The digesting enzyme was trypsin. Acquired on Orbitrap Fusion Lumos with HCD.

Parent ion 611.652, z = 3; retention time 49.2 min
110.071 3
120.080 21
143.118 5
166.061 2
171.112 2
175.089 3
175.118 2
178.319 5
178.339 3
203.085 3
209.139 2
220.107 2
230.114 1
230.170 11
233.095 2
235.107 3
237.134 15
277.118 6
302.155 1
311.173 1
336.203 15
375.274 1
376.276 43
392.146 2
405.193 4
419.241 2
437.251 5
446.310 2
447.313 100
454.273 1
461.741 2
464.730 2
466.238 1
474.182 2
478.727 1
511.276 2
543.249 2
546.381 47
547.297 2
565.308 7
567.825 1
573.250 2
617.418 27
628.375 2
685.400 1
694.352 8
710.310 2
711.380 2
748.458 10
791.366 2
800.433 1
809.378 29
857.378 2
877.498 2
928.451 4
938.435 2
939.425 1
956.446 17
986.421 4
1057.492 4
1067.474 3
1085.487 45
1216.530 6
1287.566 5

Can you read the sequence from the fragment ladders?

A precursor at m/z 611.652 with charge 3+ means a neutral mass of 1831.934 Da.

y ions read from the C-terminal end; the starting point is water plus a proton (19.018):
y1 376.276: +357.258 = K(+229.16)
y2 447.313: +71.037 = A
y3 546.381: +99.068 = V
y4 617.418: +71.037 = A
y5 748.458: +131.040 = M
y6 877.498: +129.040 = E
Remaining mass between the last y ion and MH+: 955.44 = residues not identified by this step

Series: b; read from: N-terminus; start: a proton (1.007):
b2 237.134: +236.127 = maybe H + V; order not shown
b3 336.203: +99.069 = V
b4 437.251: +101.048 = T
b5 565.308: +128.057 = Q
b6 694.352: +129.044 = E
b7 809.378: +115.026 = D
b8 956.446: +147.068 = F
b9 1085.487: +129.041 = E
b10 1216.530: +131.043 = M
b11 1287.566: +71.036 = A
From the final b ion to the full peptide (MH+, water subtracted): 527.36 = residues not identified by this step

From these steps alone: <gap 236.127>VTQEDFEMAVAK(tmt).

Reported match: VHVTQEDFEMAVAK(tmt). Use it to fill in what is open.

VH weighs 236.127, for the gap of 236.127.
Its calculated mass is 1831.934 Da, and the precursor gives 1831.934.

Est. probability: 0.99
What each peak is: 447.31 [y2] | 546.38 [y3] | 1085.49 [b9] | 376.28 [y1] | 809.38 [b7] | 617.42 [y4] | 120.08 [immonium F] | 956.45 [b8] | 237.13 [b2] | 336.20 [b3] | 230.17 [cleaved tag] | 748.46 [y5] | 694.35 [b6] | 565.31 [b5] | 277.12 [internal FE] | 1216.53 [b10] | 143.12 [internal AV-CO] | 1287.57 [b11] | 437.25 [b4] | 928.45 [a8] | 1057.49 [a9] | 405.19 [b7^2] | 1067.47 [b9-H2O] | 110.07 [immonium H] | 175.09 [internal MA-CO] | 203.09 [internal MA] | 543.25 [b9^2] | 791.37 [b7-H2O] | 171.11 [internal AV] | 392.15 [internal EDF] | 547.30 [b5-H2O] | 938.44 [b8-H2O] | 474.18 [internal TQED] | 419.24 [b4-H2O] | 877.50 [y6] | 209.14 [a2] | 230.11 [internal TQ] | 939.43 [b8-NH3] | 478.73 [b8^2] | 302.16 [internal MAV] | 466.24 [internal HVTQ]